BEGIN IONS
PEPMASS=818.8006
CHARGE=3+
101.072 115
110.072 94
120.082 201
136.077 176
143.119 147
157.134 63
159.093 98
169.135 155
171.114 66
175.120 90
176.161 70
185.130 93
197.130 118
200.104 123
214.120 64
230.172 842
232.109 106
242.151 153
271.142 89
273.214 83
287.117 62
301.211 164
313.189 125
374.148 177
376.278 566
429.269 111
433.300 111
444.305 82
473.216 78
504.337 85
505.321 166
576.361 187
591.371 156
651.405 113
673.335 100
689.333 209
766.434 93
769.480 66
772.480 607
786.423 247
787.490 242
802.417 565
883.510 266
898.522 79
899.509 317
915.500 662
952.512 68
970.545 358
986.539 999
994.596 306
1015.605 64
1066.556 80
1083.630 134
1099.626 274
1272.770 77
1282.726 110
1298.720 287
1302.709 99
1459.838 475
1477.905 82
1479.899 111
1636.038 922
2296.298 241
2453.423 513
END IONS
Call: none found
Precursor neutral mass: 2453.380 Da

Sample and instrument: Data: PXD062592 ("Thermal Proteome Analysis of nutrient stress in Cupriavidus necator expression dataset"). The sample originates from Cupriavidus necator H16. Experimental condition: strain: H16; material: cells. The peptides result from digestion with trypsin. Measurements were performed with Q Exactive as the instrument. Fragment m/z values are singly charged equivalents where a charge could be assigned, and as recorded otherwise.